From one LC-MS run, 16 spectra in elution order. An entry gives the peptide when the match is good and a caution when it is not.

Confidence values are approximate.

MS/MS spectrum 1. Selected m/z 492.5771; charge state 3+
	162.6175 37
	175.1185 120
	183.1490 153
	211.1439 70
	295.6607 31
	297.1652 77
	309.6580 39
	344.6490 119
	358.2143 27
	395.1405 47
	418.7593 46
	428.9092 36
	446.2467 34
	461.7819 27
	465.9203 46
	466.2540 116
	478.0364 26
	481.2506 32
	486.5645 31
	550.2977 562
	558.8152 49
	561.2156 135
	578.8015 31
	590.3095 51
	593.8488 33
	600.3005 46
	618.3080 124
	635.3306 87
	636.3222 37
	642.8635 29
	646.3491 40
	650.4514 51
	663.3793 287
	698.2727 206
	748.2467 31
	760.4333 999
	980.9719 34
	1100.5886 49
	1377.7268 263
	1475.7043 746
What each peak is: 175.1185 y1+ | 550.2977 y4+ | 663.3793 y5+ | 760.4333 y6+ | 395.1405 b3+ | 646.3491 y5-NH3+ | 297.1652 b3-H3PO4+ | 481.2506 b5-H3PO4+ | 561.2156 b5-H2O+ | 618.3080 b6-H3PO4+ | 698.2727 b6-H2O+ | 309.6580 b6-H3PO4++ | 1475.7043 prec+ | 183.1490 int PL-CO | 211.1439 int PL | 358.2143 int PLF
What it could be:
#1 ARS[+79.9663]PSHPLFVER [0.99]
Error: +0.9 ppm
Matched intensity: 73%

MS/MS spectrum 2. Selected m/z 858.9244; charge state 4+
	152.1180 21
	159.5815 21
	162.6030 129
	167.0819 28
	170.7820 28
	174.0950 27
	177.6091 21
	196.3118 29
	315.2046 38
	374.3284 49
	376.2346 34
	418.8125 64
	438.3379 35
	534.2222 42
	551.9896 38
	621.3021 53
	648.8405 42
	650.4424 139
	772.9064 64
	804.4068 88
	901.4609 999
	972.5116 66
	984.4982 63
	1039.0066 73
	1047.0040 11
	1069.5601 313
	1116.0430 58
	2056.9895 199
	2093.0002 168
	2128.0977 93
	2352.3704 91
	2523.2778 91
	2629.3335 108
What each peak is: 315.2046 y3+ | 804.4068 y8+ | 901.4609 y9+ | 1069.5601 y11+ | 2093.0002 b20+ | 1047.0040 b20++
What it could be:
#1 LPAKHEPTTLSS[+79.9663]PVHAASSTPSSPAPTATDTPAK [0.20]
#2 LPAKHEPTTLSSPVHAASST[+79.9663]PSSPAPTATDTPAK [0.10]
#3 LPAKHEPTTLSSPVHAAS[+79.9663]STPSSPAPTATDTPAK [0.05]
#4 LPAKHEPTTLS[+79.9663]SPVHAASSTPSSPAPTATDTPAK [0.05]
#5 none of these [0.60]
The site of the modification is ambiguous.

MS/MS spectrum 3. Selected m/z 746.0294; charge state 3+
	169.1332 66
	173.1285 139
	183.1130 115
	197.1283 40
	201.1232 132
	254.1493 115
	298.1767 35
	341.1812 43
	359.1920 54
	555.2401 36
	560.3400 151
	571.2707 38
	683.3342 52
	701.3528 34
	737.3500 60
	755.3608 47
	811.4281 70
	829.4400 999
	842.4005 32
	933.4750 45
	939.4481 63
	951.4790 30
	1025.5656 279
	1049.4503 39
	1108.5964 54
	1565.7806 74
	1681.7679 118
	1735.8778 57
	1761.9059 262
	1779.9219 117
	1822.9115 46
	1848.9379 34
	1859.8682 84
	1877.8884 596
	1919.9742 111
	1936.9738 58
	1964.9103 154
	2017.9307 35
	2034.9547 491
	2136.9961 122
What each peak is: 560.3400 y5+ | 829.4400 y8+ | 1025.5656 y10+ | 1681.7679 y16+ | 1877.8884 y18+ | 939.4481 y18++ | 1964.9103 y19+ | 2136.9961 y21+ | 201.1232 b2+ | 359.1920 b4+ | 811.4281 y8-H2O+ | 1108.5964 y11-H3PO4+ | 1779.9219 y18-H3PO4+ | 1859.8682 y18-H2O+ | 2017.9307 y20-H2O+ | 183.1130 b2-H2O+ | 254.1493 b3-H2O+ | 341.1812 b4-H2O+ | 173.1285 a2+ | 169.1332 int PV-CO | 197.1283 int PV | 298.1767 int PVT | 555.2401 int PGDGVE | 571.2707 int PVTSGE
What it could be:
#1 VTASPVTSGETT[+79.9663]PVPGDGVEKK [0.75]
#2 VTASPVTS[+79.9663]GETTPVPGDGVEKK [0.05]
#3 none of these [0.20]
The site of the modification is ambiguous.

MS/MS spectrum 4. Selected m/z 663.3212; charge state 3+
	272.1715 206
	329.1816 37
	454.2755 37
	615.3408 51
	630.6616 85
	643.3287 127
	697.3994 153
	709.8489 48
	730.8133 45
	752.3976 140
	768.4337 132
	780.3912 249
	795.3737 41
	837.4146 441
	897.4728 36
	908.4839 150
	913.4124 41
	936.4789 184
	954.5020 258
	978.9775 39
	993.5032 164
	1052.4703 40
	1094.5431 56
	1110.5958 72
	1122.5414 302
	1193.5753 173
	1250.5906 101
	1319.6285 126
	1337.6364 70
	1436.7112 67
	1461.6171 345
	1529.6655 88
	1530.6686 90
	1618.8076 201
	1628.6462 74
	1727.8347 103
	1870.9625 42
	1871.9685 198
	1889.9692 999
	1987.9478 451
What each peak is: 272.1715 y2+ | 795.3737 y7+ | 1052.4703 y10+ | 643.3287 b6+ | 780.3912 b7+ | 837.4146 b8+ | 936.4789 b9+ | 993.5032 b10+ | 1122.5414 b11+ | 1193.5753 b12+ | 1250.5906 b13+ | 1337.6364 b14+ | 1436.7112 b15+ | 454.2755 y4-H3PO4+ | 697.3994 y7-H3PO4+ | 768.4337 y8-H3PO4+ | 897.4728 y9-H3PO4+ | 954.5020 y10-H3PO4+ | 1110.5958 y12-H3PO4+ | 1319.6285 b14-H2O+ | 709.8489 b15-H2O++ | 1618.8076 b17-H3PO4+ | 752.3976 a7+ | 908.4839 a9+ | 1094.5431 a11+ | 630.6616 prec-H3PO4+++ | 1987.9478 prec+
What it could be:
#1 RPGQGFHGVGEAGSVLS[+79.9663]PR [0.95]
Error: -0.4 ppm
Matched intensity: 66%

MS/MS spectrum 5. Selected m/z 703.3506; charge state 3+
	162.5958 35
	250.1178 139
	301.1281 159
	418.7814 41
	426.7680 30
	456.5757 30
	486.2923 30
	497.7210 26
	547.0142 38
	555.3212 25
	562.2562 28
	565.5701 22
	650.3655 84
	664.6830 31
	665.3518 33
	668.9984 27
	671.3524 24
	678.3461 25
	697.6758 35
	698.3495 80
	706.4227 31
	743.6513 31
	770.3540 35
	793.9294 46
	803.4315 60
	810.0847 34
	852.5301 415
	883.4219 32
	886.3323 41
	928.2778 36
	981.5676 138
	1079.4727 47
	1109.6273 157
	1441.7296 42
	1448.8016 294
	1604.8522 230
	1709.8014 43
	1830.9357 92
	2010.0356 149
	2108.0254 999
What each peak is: 486.2923 y4+ | 852.5301 y7+ | 426.7680 y7++ | 981.5676 y8+ | 1109.6273 y9+ | 555.3212 y9++ | 1448.8016 y12+ | 1830.9357 y15+ | 886.3323 b7+ | 1604.8522 y14-H3PO4+ | 562.2562 b5-H3PO4+ | 250.1178 a2+ | 697.6758 prec-NH3+++ | 2108.0254 prec+ | 706.4227 int PIRPLE
What it could be:
#1 NYKSS[+79.9663]PEIQEPIRPLEK [0.75]
#2 NYKS[+79.9663]SPEIQEPIRPLEK [0.20]
The site of the modification is ambiguous.

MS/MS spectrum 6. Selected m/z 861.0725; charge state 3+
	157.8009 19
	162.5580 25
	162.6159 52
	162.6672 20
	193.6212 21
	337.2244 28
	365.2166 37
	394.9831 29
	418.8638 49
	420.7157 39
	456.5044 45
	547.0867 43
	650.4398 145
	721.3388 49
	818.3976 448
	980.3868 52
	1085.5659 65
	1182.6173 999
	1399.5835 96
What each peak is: 721.3388 y8+ | 818.3976 y9+ | 1085.5659 y12+ | 1182.6173 y13+ | 1399.5835 b13+ | 365.2166 int PGPI
What it could be:
#1 ARSASTS[+79.9663]PSQAFQPGPIPSSGAGSQK [0.30]
#2 ARSAS[+79.9663]TSPSQAFQPGPIPSSGAGSQK [0.05]
#3 ARSASTSPS[+79.9663]QAFQPGPIPSSGAGSQK [0.05]
#4 ARS[+79.9663]ASTSPSQAFQPGPIPSSGAGSQK [0.05]
#5 none of these [0.55]
The site of the modification is ambiguous.

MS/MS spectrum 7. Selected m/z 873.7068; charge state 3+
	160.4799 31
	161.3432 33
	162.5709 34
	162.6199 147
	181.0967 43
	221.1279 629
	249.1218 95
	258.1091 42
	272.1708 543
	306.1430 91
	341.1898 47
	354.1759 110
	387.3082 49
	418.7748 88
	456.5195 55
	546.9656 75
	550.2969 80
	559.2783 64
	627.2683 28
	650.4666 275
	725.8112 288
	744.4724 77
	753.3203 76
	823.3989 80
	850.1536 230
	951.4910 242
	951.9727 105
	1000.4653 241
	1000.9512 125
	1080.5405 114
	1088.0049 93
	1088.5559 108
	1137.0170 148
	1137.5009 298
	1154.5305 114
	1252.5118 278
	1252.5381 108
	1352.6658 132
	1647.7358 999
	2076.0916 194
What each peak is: 272.1708 y2+ | 753.3203 y6+ | 1252.5118 y11+ | 725.8112 y13++ | 249.1218 b2+ | 306.1430 b3+ | 341.1898 y3-H3PO4+ | 1154.5305 y11-H3PO4+ | 221.1279 a2+ | 354.1759 int PQQ
What it could be:
#1 TFGESPQQLT[+79.9663]PTPTEGDGEKS[+79.9663]PR [0.70]
#2 TFGES[+79.9663]PQQLTPTPTEGDGEKS[+79.9663]PR [0.20]
The site of the modification is ambiguous.

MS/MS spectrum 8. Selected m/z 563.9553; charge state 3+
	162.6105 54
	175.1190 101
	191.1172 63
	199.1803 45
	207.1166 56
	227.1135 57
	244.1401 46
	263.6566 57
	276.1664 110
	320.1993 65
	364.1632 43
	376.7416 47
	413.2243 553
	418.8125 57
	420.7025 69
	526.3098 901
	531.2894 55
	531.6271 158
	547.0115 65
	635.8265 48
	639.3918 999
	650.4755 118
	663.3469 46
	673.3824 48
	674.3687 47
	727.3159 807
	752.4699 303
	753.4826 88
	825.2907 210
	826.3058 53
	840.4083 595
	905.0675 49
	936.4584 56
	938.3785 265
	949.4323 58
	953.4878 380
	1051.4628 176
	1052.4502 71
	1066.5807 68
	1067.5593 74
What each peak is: 175.1190 y1+ | 276.1664 y2+ | 413.2243 y3+ | 207.1166 y3++ | 526.3098 y4+ | 263.6566 y4++ | 639.3918 y5+ | 320.1993 y5++ | 752.4699 y6+ | 376.7416 y6++ | 244.1401 b2+ | 825.2907 b7+ | 938.3785 b8+ | 1051.4628 b9+ | 227.1135 b2-NH3+ | 727.3159 b7-H3PO4+ | 364.1632 b7-H3PO4++ | 840.4083 b8-H3PO4+ | 420.7025 b8-H3PO4++ | 953.4878 b9-H3PO4+ | 531.2894 prec-H3PO4+++
What it could be:
#1 SRPAS[+79.9663]MDLLLLHTR [0.95]
Error: +0.4 ppm
Matched intensity: 82%

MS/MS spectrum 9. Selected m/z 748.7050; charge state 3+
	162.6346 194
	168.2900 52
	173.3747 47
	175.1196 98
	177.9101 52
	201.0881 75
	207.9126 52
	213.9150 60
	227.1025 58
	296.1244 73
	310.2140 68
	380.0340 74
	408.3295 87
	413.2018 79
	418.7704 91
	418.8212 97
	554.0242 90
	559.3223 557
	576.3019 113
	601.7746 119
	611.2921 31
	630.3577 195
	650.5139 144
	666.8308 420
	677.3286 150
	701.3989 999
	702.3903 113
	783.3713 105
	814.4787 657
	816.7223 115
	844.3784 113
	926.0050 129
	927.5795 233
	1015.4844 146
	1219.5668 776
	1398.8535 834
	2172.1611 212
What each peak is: 175.1196 y1+ | 559.3223 y5+ | 630.3577 y6+ | 701.3989 y7+ | 814.4787 y8+ | 927.5795 y9+ | 926.0050 y17++ | 296.1244 b3-H3PO4+ | 1219.5668 b11-H3PO4+ | 666.8308 b12-H3PO4++ | 227.1025 int PE
What it could be:
#1 S[+79.9663]PEDTRPTPQQLLAAPSLSR [0.90]
Error: -0.7 ppm
Matched intensity: 56%

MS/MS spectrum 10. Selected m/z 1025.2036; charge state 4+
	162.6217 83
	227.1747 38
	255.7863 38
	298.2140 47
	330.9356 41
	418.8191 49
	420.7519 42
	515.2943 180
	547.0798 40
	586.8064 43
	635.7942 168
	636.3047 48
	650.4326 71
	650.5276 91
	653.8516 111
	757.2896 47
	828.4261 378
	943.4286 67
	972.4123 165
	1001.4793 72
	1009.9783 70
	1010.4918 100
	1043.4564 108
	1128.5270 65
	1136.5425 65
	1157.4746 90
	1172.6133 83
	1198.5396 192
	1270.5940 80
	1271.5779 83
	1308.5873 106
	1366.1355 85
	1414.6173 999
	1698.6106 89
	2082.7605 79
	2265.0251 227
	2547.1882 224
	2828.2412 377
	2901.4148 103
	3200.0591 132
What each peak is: 2828.2412 y25+ | 1414.6173 y25++ | 943.4286 y25+++ | 972.4123 b8+ | 1270.5940 b12+ | 1366.1355 b26-NH3++
What it could be:
#1 MYQFSVSEGAAVGT[+79.9663]PIGRVIATDADMGENTDMS[+79.9663]YLIK [0.15]
#2 MYQFSVSEGAAVGT[+79.9663]PIGRVIATDADMGENT[+79.9663]DMSYLIK [0.05]
#3 MYQFSVSEGAAVGTPIGRVIATDADMGENTDMS[+79.9663]Y[+79.9663]LIK [0.05]
#4 MYQFSVSEGAAVGT[+79.9663]PIGRVIAT[+79.9663]DADMGENTDMSYLIK [0.05]
#5 none of these [0.70]
The site of the modification is ambiguous.

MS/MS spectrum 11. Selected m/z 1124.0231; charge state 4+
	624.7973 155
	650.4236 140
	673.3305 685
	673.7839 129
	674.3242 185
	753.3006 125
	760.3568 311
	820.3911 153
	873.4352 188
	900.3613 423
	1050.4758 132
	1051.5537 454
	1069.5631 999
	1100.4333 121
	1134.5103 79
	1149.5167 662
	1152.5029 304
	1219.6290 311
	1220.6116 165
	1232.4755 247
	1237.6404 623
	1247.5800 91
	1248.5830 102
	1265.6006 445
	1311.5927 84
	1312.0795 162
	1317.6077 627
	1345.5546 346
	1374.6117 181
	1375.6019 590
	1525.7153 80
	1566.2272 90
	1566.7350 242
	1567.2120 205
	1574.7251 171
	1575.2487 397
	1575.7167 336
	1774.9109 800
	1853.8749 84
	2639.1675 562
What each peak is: 673.3305 y6+ | 760.3568 y7+ | 873.4352 y8+ | 1069.5631 y10+ | 1237.6404 y12+ | 1774.9109 y17+ | 1247.5800 y34+++ | 753.3006 b6+ | 900.3613 b7+ | 1232.4755 b10+ | 1345.5546 b11+ | 1051.5537 y10-H2O+ | 1219.6290 y12-H2O+ | 1220.6116 y12-NH3+ | 1566.2272 y29-NH3++ | 1100.4333 b9-H2O+ | 1134.5103 b10-H3PO4+ | 1566.7350 y29-NH3++ iso1
What it could be:
#1 RLS[+79.9663]DSNFMSNLPNGYMSDLQRPDPPQQSPAPVLSPGSQER [0.35]
#2 RLSDS[+79.9663]NFMSNLPNGYMSDLQRPDPPQQSPAPVLSPGSQER [0.35]
#3 RLSDSNFMS[+79.9663]NLPNGYMSDLQRPDPPQQSPAPVLSPGSQER [0.10]
#4 RLSDSNFMSNLPNGYMSDLQRPDPPQQS[+79.9663]PAPVLSPGSQER [0.05]
#5 none of these [0.15]
The site of the modification is ambiguous.

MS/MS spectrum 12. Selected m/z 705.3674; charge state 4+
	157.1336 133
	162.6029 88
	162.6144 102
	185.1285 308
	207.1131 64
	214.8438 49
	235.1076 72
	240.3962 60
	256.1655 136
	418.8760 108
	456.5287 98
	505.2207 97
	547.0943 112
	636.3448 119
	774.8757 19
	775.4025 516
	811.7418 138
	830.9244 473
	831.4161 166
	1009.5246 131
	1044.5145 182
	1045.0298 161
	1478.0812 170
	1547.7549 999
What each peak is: 775.4025 y6+ | 1547.7549 y13+ | 830.9244 y14++ | 1044.5145 y18++ | 185.1285 b2+ | 256.1655 b3+ | 157.1336 a2+ | 207.1131 int SF-CO | 235.1076 int SF
What it could be:
#1 IAALQSFADQLISADHYAKPEIFNR [0.90]
Error: -1.6 ppm
Matched intensity: 64%

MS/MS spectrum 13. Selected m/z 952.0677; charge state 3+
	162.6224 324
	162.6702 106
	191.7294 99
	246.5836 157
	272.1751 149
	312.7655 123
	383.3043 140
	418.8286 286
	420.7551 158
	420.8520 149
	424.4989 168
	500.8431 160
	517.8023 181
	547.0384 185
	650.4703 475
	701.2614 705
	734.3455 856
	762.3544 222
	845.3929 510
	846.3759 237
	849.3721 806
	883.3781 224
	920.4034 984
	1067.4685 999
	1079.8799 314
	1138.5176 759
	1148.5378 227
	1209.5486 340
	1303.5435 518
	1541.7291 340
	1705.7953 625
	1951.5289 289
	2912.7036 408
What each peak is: 734.3455 y6+ | 849.3721 y7+ | 920.4034 y8+ | 1067.4685 y9+ | 1138.5176 y10+ | 1209.5486 y11+ | 762.3544 b6+ | 701.2614 b11++ | 1303.5435 b11-H3PO4+
What it could be:
#1 KGHYEFPS[+79.9663]MEDIMAAFADSSEQQR [0.90]
Error: +1.3 ppm
Matched intensity: 51%

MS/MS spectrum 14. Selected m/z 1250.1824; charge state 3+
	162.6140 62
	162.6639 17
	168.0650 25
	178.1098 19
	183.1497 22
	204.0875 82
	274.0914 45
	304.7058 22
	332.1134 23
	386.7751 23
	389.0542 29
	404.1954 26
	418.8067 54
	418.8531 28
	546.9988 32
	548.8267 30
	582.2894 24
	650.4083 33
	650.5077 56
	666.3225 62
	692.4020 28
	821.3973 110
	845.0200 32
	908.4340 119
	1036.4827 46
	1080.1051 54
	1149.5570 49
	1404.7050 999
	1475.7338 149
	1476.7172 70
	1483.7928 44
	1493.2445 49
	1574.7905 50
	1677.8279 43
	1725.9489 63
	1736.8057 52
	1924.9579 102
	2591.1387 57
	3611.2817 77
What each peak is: 821.3973 y7+ | 908.4340 y8+ | 1036.4827 y9+ | 1149.5570 y10+ | 1404.7050 y13+ | 1475.7338 y14+ | 1574.7905 y15+
What it could be:
#1 GT[+79.9663]PQHFMSEDMDDMDEDIVAPGTLQSPSMMSLR [0.40]
#2 GTPQHFMS[+79.9663]EDMDDMDEDIVAPGTLQSPSMMSLR [0.15]
#3 none of these [0.45]
The site of the modification is ambiguous.

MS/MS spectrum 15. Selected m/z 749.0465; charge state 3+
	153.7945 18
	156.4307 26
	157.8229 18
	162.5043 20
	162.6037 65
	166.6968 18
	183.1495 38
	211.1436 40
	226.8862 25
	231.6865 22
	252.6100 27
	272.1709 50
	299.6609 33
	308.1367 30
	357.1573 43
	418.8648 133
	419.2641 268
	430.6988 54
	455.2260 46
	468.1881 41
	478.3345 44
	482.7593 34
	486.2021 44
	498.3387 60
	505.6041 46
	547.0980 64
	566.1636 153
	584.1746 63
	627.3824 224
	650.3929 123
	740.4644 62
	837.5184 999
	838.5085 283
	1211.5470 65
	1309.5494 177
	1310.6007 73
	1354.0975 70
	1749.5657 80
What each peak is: 272.1709 y2+ | 498.3387 y4+ | 627.3824 y5+ | 740.4644 y6+ | 837.5184 y7+ | 419.2641 y7++ | 584.1746 b5+ | 1309.5494 b12+ | 486.2021 b5-H3PO4+ | 566.1636 b5-H2O+ | 183.1495 int PI-CO | 211.1436 int PI | 455.2260 int PSGNV
What it could be:
#1 [-17.0265]-QGS[+79.9663]FTIEKPSGNVPIELIPR [0.75]
#2 [-17.0265]-QGSFT[+79.9663]IEKPSGNVPIELIPR [0.15]
#3 none of these [0.10]
The site of the modification is ambiguous.

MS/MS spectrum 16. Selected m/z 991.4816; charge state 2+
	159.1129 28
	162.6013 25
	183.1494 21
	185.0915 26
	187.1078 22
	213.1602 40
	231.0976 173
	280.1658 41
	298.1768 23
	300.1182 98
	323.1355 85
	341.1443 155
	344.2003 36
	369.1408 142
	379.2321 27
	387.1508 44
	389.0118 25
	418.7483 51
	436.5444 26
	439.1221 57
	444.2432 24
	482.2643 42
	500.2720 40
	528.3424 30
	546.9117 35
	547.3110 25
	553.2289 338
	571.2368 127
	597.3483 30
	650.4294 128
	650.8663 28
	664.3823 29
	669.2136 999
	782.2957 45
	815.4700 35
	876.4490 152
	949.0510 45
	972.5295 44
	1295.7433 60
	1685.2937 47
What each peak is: 231.0976 y2+ | 669.2136 y6+ | 782.2957 y7+ | 213.1602 b2+ | 344.2003 b3+ | 300.1182 y3-H3PO4+ | 387.1508 y4-H3PO4+ | 571.2368 y6-H3PO4+ | 972.5295 b9-H2O+ | 1295.7433 b12-H2O+ | 185.0915 int PS | 280.1658 int LPS-H2O | 298.1768 int LPS | 439.1221 int PSSS[+79.9663] | 500.2720 int PSTLT
What it could be:
#1 VLMFPSTLTPLLPSSS[+79.9663]PD [0.80]
#2 VLMFPSTLTPLLPSS[+79.9663]SPD [0.05]
The site of the modification is ambiguous.

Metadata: This one is from Carassius carassius. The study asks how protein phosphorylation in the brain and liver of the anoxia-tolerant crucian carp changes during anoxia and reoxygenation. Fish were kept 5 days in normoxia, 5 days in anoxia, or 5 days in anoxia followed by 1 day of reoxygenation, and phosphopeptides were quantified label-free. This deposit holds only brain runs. Sample conditions: material: brain; extract: phosphopeptides (TiO2 enrichment). The proteins underwent trypsin digestion. The peptides were measured on Q Exactive.